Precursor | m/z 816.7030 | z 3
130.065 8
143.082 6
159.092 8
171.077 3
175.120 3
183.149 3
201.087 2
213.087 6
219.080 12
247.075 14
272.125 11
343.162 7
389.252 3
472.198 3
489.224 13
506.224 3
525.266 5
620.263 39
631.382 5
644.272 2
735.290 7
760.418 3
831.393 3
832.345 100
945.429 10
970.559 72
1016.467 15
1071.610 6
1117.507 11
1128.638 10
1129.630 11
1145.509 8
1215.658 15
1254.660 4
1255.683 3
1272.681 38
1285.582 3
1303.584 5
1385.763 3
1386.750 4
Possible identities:
1) AAEAYDPIANEWTALPDMPC(+57.02)GR | 0.99
Elemental formula: C106H158N28O35S2
Monoisotopic mass: 2447.0886 Da
Precursor error: -0.6 ppm
Intensity explained: 60%
Protein: Kelch-like protein diablo (LOC113493712, A0A7E5VGR5)
Protein's organism: Trichoplusia ni
Measured neutral mass: 2447.087 Da
Order not fixed by the main ion series: D6-I8, A9-N10, T13-A14, P19-G21
Fragment matches: 832.345 is y7; 620.263 is y5; 1016.467 is b10; 247.075 is int DM; 489.224 is y4; 219.080 is int DM-CO; 272.125 is b3; 1117.507 is y10; 945.429 is y8; 159.092 is W immonium; 1145.509 is b11; 343.162 is b4; 735.290 is y6; 143.082 is b2; 213.087 is int DP; 525.266 is int PIANE; 1303.584 is y11; 472.198 is y4-NH3; 1285.582 is y11-H2O; 175.120 is y1; 831.393 is b8; 506.224 is b5; 201.087 is int AE

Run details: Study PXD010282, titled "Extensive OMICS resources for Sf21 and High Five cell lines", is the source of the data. The study's record names Spodoptera frugiperda and Trichoplusia ni. Sample details: strain: High Five; material: cells; extract: tryptic peptides, high pH reversed-phase prefractionated; method: MaxQuant Andromeda peak list, HCD FTMS. Enzymatic digestion was performed using trypsin. Multiply charged fragments may be listed at their singly charged m/z, since the data were charge-deconvoluted.